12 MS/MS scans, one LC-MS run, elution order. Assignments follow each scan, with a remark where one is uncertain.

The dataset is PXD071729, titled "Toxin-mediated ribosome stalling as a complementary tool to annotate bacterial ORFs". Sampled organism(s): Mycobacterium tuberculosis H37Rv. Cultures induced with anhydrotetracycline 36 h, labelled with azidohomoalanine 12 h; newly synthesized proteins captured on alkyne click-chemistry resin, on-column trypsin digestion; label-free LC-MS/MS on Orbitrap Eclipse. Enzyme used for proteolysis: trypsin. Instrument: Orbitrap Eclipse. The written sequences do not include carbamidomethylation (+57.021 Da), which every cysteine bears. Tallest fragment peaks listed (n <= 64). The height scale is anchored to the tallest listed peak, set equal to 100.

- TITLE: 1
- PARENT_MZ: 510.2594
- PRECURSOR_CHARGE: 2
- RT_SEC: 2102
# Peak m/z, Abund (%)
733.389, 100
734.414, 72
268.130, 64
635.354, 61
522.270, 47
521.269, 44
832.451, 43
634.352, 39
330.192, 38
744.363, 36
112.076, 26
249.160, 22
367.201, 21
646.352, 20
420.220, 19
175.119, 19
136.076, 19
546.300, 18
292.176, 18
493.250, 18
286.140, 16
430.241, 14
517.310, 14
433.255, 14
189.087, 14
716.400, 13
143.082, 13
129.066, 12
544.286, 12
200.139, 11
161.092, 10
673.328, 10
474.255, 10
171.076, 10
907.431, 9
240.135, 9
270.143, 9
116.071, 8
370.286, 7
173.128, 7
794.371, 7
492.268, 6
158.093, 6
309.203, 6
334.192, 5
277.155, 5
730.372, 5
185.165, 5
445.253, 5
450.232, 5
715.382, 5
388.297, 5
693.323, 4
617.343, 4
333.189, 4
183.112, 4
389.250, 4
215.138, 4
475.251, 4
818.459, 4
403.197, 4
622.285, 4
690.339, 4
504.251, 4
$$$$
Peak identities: 158.09 [y_1-NH3]; 175.12 [y_1]; 330.19 [y_6++]; 445.25 [y_4]; 546.30 [y_5]; 716.40 [y_7]
Assignment: SDTGLTVNGR 85%
Mass error: -0.1 ppm
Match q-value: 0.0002
Residues the ladder does not order: S1-T3, V7-G9
Probably co-isolated: LYAENPSAR, charge 2, m/z 510.76; its peaks: 277.16 [b_2]; 333.19 [y_3]; 430.24 [y_4]; 544.29 [y_5]; 673.33 [y_6]; 744.36 [y_7]; 907.43 [y_8]

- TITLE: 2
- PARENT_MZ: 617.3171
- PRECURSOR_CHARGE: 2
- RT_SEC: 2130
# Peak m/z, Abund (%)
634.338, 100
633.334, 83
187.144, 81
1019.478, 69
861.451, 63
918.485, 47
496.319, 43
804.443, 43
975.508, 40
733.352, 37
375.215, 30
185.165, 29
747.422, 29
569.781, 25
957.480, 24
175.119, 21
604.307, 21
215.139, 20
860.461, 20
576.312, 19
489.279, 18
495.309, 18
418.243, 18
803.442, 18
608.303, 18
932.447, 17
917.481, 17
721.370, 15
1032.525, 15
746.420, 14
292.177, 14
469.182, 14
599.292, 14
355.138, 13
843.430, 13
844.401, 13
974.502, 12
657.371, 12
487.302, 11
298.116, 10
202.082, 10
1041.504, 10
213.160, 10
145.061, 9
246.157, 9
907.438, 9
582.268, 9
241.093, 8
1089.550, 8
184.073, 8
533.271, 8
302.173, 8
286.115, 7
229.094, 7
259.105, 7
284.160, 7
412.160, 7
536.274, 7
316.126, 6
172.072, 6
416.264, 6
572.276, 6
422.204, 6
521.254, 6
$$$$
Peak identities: 175.12 [y_1]; 185.17 [a_2]; 213.16 [b_2]; 246.16 [y_2]; 416.26 [y_4]; 487.30 [y_5]; 634.34 [y_6]; 657.37 [y_7-CH4SO]; 721.37 [y_7]; 907.44 [y_9]; 957.48 [y_10-CH4SO]; 1041.50 [b_11-H2O]
Assignment: LVNGESM[+15.9949]AAVAR 99%
Mass error: +1.1 ppm
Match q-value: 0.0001
Residues the ladder does not order: L1-V2, G4-E5, A9-V10

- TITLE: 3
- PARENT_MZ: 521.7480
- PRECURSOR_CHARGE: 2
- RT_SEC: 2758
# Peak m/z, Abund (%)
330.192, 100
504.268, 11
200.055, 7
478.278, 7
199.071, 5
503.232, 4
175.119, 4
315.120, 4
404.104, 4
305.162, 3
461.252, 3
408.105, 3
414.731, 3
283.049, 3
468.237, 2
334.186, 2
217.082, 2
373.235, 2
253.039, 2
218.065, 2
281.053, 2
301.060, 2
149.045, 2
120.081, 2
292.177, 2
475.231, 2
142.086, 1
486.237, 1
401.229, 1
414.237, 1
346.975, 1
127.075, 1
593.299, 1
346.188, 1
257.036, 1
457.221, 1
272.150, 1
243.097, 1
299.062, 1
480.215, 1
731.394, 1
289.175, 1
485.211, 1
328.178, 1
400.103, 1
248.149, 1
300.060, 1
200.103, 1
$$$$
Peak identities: 120.08 [F immonium]; 480.22 [y_4]; 593.30 [y_5]
Assignment: GGSTFLGM[+15.9949]EK 60%

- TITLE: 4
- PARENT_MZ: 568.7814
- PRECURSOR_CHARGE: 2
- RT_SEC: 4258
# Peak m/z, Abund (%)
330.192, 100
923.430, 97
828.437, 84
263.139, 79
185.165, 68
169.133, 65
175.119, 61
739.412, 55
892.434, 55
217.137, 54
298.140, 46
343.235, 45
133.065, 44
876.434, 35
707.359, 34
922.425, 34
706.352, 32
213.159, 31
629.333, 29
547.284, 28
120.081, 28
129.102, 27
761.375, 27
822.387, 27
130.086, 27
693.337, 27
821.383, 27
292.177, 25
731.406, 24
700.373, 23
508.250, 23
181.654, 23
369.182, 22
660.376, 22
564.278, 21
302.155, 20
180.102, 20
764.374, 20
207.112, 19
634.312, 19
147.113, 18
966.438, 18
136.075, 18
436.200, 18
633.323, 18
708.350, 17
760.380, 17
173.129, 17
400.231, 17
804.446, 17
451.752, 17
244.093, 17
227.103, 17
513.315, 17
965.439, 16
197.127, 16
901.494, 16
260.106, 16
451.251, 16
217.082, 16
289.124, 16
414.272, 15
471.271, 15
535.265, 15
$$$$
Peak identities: 175.12 [y_1]; 217.14 [a_2]; 302.16 [b_3]; 436.20 [y_4]; 471.27 [y_5-CH4SO]; 535.27 [y_5]; 693.34 [y_7]; 700.37 [y_8-CH4SO]; 764.37 [y_8]; 828.44 [y_10-CH4SO]; 892.43 [y_10]
Assignment: IMGAASAVGM[+15.9949]GR 90%
Mass error: +0.4 ppm
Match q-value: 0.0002
Residues the ladder does not order: I1-M2, S6-A7, G9-G11

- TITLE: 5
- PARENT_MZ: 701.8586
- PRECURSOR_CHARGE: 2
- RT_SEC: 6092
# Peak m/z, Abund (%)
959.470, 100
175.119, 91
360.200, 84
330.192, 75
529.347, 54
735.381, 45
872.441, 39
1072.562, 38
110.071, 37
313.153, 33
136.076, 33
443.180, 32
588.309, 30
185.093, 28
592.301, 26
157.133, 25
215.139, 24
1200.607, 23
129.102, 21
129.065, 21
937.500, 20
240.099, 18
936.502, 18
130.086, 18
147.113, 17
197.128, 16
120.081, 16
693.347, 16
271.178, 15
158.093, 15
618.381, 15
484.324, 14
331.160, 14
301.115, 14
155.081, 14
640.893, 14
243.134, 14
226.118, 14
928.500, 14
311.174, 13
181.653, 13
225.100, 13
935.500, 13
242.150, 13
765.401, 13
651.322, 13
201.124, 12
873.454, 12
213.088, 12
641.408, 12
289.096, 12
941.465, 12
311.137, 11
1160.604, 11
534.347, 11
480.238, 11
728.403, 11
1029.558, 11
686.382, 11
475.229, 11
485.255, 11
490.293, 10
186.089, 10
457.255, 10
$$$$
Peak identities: 110.07 [H immonium]; 120.08 [F immonium]; 158.09 [y_1-NH3]; 175.12 [y_1]; 185.09 [b_2-H2O]; 186.09 [GQ internal]; 201.12 [IS internal]; 225.10 [SH internal]; 242.15 [QI internal]; 301.12 [DGQ internal]; 313.15 [b_3-H2O]; 331.16 [b_3]; 360.20 [y_3]; 475.23 [y_4]; 480.24 [y_8++]; 485.26 [ISHF internal]; 588.31 [y_5]; 592.30 [y_10-NH3++]; 651.32 [y_11++]; 693.35 [prec-NH3++]; 735.38 [y_6]; 872.44 [y_7]; 928.50 [b_8]; 941.47 [y_8-H2O]; 959.47 [y_8]; 1072.56 [y_9]; 1200.61 [y_10]
Assignment: TTQISHFIDGQR 99%
Mass error: +1.8 ppm
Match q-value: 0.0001
Residues the ladder does not order: G10-Q11

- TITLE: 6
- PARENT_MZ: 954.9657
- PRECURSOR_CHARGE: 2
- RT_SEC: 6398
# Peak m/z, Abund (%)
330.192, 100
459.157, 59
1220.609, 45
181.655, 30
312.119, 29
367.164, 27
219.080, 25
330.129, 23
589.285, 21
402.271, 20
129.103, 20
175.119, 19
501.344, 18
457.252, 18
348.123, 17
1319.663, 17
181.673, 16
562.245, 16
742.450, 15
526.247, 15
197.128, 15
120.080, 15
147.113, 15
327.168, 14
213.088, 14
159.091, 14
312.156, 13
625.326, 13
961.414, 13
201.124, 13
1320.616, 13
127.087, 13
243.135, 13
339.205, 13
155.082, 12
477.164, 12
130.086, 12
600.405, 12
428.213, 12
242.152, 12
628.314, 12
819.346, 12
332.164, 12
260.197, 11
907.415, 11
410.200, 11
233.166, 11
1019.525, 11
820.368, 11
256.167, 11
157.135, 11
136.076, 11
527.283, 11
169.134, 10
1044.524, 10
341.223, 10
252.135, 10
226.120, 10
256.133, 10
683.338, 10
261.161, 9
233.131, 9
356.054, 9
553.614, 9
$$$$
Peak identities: 129.10 [y_1-H2O]; 130.09 [y_1-NH3]; 147.11 [y_1]; 242.15 [VAA internal]; 256.17 [AAL internal]; 260.20 [y_2]; 312.12 [b_3-H2O]; 330.13 [b_3]; 332.16 [AM[+15.9949]L internal]; 348.12 [EAM[+15.9949] internal]; 402.27 [y_4]; 459.16 [b_4-H2O]; 477.16 [b_4]; 501.34 [y_5]; 526.25 [b_5-CH4SO]; 600.41 [y_6]; 1019.53 [y_10]; 1220.61 [y_13]; 1319.66 [y_14]
Assignment: EEAM[+15.9949]LVGGSCGMAVVAALK 99%
Mass error: +0.7 ppm
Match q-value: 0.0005
Residues the ladder does not order: E1-A3, G7-S9, C10-A13

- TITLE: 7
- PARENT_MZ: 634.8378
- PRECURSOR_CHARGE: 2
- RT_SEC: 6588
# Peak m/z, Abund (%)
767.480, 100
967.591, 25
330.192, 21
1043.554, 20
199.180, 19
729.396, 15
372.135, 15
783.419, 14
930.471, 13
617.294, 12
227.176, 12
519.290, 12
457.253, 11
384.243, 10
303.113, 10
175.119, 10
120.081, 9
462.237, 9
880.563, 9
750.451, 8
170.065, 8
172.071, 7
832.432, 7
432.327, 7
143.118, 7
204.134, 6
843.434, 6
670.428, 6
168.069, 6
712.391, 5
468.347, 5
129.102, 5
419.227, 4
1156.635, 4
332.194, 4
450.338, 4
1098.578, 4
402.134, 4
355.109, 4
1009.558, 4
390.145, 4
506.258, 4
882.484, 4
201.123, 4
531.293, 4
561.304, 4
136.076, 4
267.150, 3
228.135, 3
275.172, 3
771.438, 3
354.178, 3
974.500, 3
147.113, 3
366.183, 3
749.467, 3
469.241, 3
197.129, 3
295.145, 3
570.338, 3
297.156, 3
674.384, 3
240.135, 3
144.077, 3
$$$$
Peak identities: 120.08 [F immonium]; 136.08 [Y immonium]; 143.12 [a_2]; 175.12 [y_1]; 712.39 [y_5]; 783.42 [y_6]; 882.48 [y_7]; 1098.58 [y_9]
Assignment: GLDTVAFNIYR 90%
Mass error: +3.9 ppm
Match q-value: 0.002
Residues the ladder does not order: G1-L2, D3-T4, F7-Y10
Probably co-isolated: ILLSNPAVWEK, charge 2, m/z 635.36; its peaks: 147.11 [y_1]; 227.18 [b_2]; 462.24 [y_3]; 561.30 [y_4]; 729.40 [y_6]; 843.43 [y_7]; 930.47 [y_8]; 1043.55 [y_9]; 1156.64 [y_10]

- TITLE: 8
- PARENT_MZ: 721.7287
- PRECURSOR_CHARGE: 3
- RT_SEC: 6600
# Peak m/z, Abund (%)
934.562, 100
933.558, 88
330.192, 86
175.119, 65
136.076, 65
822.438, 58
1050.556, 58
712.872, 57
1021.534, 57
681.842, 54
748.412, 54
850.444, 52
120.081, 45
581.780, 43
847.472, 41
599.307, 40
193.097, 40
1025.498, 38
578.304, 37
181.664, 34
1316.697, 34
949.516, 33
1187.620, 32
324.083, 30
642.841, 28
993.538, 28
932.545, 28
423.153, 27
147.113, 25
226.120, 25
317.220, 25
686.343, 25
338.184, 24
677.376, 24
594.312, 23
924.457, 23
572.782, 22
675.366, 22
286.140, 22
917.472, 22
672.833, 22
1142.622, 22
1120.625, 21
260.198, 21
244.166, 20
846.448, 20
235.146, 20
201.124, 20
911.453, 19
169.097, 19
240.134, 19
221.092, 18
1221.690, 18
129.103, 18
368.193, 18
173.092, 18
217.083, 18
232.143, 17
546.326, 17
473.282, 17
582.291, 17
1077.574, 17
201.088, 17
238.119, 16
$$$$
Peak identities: 136.08 [Y immonium]; 175.12 [y_1]; 240.13 [PAA internal]; 338.18 [y_2]; 368.19 [PAAQ internal]; 578.30 [b_6]; 677.38 [b_7]; 748.41 [b_8]; 847.47 [b_9]; 850.44 [y_7]; 949.52 [y_8]; 1077.57 [y_9]; 1316.70 [y_12]
Assignment: HGNVAVVAVPAAQVSVQTPYR 90%
Mass error: +2.1 ppm
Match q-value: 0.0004
Residues the ladder does not order: H1-V6, P10-A12, S15-P19

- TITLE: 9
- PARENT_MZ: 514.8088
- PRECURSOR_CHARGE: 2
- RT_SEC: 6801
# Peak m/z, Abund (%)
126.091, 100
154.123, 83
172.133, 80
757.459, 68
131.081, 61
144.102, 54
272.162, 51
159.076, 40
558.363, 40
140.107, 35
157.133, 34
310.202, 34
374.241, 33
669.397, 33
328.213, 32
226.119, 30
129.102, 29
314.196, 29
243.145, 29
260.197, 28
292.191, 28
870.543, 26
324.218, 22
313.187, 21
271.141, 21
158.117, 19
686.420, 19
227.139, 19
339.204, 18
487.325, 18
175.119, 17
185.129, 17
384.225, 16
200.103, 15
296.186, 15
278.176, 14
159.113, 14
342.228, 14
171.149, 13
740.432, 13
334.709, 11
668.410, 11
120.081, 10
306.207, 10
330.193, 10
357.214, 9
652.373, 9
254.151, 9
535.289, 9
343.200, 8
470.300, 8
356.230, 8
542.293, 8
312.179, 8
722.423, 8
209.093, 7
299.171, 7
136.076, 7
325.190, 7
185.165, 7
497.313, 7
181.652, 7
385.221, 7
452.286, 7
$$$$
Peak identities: 131.08 [a_2]; 159.08 [b_2]; 254.15 [b_3-H2O]; 260.20 [y_2]; 271.14 [AQA internal]; 272.16 [b_3]; 299.17 [ALN internal]; 313.19 [LAQ internal]; 325.19 [b_4-H2O]; 343.20 [b_4]; 356.23 [y_3-H2O]; 357.21 [y_3-NH3]; 374.24 [y_3]; 384.23 [ALAQ internal]; 470.30 [y_4-NH3]; 487.33 [y_4]; 542.29 [b_6]; 558.36 [y_5]; 669.40 [y_6-NH3]; 686.42 [y_6]; 740.43 [y_7-NH3]; 757.46 [y_7]; 870.54 [y_8]
Assignment: SALAQALNKL 99%
Mass error: +0.4 ppm
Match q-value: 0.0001
Residues the ladder does not order: S1-A2, K9-L10

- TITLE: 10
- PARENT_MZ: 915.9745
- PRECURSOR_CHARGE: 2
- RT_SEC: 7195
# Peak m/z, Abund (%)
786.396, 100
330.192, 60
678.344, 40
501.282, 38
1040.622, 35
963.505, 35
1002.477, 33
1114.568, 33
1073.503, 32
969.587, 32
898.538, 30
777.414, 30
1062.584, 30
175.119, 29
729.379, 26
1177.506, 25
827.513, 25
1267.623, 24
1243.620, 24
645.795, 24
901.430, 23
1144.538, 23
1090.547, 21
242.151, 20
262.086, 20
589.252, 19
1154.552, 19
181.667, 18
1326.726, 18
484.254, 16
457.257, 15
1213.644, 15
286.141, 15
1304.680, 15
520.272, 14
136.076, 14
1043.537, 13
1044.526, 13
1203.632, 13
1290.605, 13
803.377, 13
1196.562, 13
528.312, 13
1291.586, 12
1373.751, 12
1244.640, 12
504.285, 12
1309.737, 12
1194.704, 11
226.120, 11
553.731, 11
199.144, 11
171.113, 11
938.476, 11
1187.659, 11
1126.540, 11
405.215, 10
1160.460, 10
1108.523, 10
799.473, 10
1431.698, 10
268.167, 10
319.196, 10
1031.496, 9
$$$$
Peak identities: 175.12 [y_1]; 827.51 [y_9]; 969.59 [y_11]; 1040.62 [y_12]; 1187.66 [y_13]; 1194.70 [y_14-CH4SO]
Assignment: SAGELDAM[+15.9949]AAAGAVVAAALR 90%
Mass error: +2.1 ppm
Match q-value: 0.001
Residues the ladder does not order: S1-A7, G12-L19
Probably co-isolated: GLAYVLVAEDGTLGGPVAK, charge 2, m/z 915.50; its peaks: 171.11 [b_2]; 242.15 [b_3]; 405.22 [b_4]; 504.29 [b_5]; 528.31 [y_6]; 799.47 [y_9]; 1043.54 [y_11]; 1114.57 [y_12]; 1213.64 [y_13]; 1326.73 [y_14]

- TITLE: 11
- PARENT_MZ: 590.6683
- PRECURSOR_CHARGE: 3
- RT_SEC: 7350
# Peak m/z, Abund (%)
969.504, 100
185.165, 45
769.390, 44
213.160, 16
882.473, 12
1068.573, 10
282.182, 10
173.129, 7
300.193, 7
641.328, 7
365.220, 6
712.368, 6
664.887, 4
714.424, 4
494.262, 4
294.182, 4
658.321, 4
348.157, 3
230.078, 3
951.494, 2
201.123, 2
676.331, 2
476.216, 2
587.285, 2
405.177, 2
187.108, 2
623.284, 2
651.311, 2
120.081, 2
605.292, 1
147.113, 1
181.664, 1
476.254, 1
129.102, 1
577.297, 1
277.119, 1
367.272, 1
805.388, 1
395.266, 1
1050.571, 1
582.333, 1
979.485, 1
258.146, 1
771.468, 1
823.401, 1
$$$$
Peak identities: 230.08 [b_2]; 664.89 [y_12++]; 714.42 [y_13++]; 951.49 [b_9-NH3]
Assignment: DNIVVAENLSIASLRR 45% or VSSGDLDAIVVARAGLAR 10%
The evidence is split between these peptides.
Probably co-isolated: IVSIGAFEAFK, charge 2, m/z 591.33; its peaks: 147.11 [y_1]; 213.16 [b_2]; 294.18 [y_2]; 300.19 [b_3]; 365.22 [y_3]; 494.26 [y_4]; 641.33 [y_5]; 712.37 [y_6]; 769.39 [y_7]; 882.47 [y_8]; 969.50 [y_9]; 1068.57 [y_10]

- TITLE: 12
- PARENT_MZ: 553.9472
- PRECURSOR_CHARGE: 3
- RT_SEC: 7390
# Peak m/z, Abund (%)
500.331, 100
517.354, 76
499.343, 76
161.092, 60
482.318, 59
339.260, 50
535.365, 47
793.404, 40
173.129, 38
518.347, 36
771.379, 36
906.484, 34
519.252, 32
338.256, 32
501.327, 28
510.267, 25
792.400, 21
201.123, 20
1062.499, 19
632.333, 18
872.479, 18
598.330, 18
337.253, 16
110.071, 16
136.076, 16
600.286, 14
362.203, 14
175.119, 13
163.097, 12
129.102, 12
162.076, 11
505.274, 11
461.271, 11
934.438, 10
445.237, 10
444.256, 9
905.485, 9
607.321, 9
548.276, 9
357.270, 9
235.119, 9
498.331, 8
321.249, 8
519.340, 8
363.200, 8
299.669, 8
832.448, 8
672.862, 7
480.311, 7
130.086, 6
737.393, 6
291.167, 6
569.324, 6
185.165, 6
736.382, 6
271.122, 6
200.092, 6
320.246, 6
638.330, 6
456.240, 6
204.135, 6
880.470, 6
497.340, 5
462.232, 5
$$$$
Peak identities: 110.07 [H immonium]; 129.10 [y_1-H2O]; 130.09 [y_1-NH3]; 136.08 [Y immonium]; 204.14 [y_2]; 271.12 [b_2-NH3]; 291.17 [y_3]; 299.67 [y_6++]; 362.20 [y_4]; 445.24 [y_8++]; 456.24 [b_4]; 461.27 [y_5]; 510.27 [y_14+++]; 548.28 [prec-NH3+++]; 569.32 [b_5]; 598.33 [y_6]; 600.29 [b_10++]; 638.33 [y_12++]; 771.38 [b_7]; 934.44 [b_8]; 1062.50 [b_9]
Assignment: MRPALSDYQHVASGK 99%
Mass error: -0.1 ppm
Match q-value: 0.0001
Residues the ladder does not order: R2-P3, S6-D7, G14-K15